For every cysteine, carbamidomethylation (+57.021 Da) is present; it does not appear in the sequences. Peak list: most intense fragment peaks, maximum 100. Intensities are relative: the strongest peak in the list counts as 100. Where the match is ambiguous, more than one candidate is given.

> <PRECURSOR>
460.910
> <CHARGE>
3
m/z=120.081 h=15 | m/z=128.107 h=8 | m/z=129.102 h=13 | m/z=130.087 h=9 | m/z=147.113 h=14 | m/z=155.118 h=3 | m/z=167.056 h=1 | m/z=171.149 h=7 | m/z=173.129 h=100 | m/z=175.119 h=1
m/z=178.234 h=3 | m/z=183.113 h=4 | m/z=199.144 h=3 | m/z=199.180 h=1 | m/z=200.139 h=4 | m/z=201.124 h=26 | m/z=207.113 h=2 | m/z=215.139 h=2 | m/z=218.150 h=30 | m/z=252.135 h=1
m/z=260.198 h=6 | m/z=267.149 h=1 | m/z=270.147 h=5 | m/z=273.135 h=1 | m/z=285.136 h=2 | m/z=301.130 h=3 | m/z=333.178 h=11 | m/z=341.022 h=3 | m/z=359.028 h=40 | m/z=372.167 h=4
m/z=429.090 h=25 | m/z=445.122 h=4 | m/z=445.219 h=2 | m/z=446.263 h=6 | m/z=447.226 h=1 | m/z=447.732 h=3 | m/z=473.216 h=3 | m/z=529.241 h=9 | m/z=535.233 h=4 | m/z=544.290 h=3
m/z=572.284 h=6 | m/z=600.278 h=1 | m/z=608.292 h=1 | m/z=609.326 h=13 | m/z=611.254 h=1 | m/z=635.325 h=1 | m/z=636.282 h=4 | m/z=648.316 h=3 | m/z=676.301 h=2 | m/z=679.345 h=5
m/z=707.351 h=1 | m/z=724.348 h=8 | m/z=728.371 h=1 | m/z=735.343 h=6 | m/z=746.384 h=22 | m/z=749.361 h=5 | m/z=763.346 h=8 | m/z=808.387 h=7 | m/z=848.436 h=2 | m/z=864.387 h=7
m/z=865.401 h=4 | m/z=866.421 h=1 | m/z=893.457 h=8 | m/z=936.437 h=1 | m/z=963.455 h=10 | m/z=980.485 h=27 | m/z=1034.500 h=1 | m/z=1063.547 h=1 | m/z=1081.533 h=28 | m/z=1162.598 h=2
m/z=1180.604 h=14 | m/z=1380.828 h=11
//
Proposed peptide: TVVTSFHYLN[Deamidated]AK
Confidence: near certain, 99%
Runners-up: -
Mods: deamidation on N10 | Calculated monoisotopic mass: 1379.7085 Da | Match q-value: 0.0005 | Order taken from the database: T1-V2
What each peak is: 147.113 is y1; 218.150 is y2; 333.178 is y3; 446.263 is y4; 609.326 is y5; 746.384 is y6; 893.457 is y7; 447.226 is y7++; 980.485 is y8; 1081.533 is y9; 1180.604 is y10; 201.124 is b2; 129.102 is y1-H2O; 130.087 is y1-NH3; 200.139 is y2-H2O; 963.455 is y8-NH3; 1162.598 is y10-H2O; 183.113 is b2-H2O; 173.129 is a2; 171.149 is int. VV-CO; 199.144 is int. VV; 273.135 is int. HY-CO; 285.136 is int. FH; 301.130 is int. HY; 372.167 is int. SFH; 473.216 is int. TSFH; 529.241 is int. HYLN[Deamidated]; 535.233 is int. SFHY; 120.081 is immonium F

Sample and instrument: Organisms in this study: Spodoptera frugiperda and Trichoplusia ni. Recorded for this sample: strain: High Five; material: cells; extract: tryptic peptides, high pH reversed-phase prefractionated; method: MaxQuant Andromeda peak list, HCD FTMS. Digestion: trypsin. These are deconvoluted peaks, so an ion of higher charge, the precursor included, can appear at its 1+ m/z.